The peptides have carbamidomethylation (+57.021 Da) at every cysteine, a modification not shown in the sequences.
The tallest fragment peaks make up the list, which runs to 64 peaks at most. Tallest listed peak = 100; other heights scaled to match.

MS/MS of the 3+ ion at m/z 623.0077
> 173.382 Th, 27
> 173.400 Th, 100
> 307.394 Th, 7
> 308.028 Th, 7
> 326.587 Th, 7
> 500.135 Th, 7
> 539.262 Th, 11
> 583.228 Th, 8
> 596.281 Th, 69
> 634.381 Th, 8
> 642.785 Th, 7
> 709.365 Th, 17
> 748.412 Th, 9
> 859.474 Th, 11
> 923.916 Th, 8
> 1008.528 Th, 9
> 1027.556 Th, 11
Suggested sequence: VGFALAQTAVSLLGGSYGR
How sure: 60%
Assignments: y(5) = 539.262 | y(6) = 596.281 | y(7) = 709.365 | b(9) = 859.474 | y(10) = 1008.528 | b(11)-H2O = 1027.556

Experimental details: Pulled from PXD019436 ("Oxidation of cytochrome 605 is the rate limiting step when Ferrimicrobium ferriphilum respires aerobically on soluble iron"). Species of origin: Ferrimicrobium acidiphilum DSM 19497. Sample conditions: run type: fraction series; strain: DSM 19497; material: cells; fraction: basic reverse phase fraction 11. Digestion protease: trypsin. Spectra from Orbitrap Fusion, fragmentation method HCD.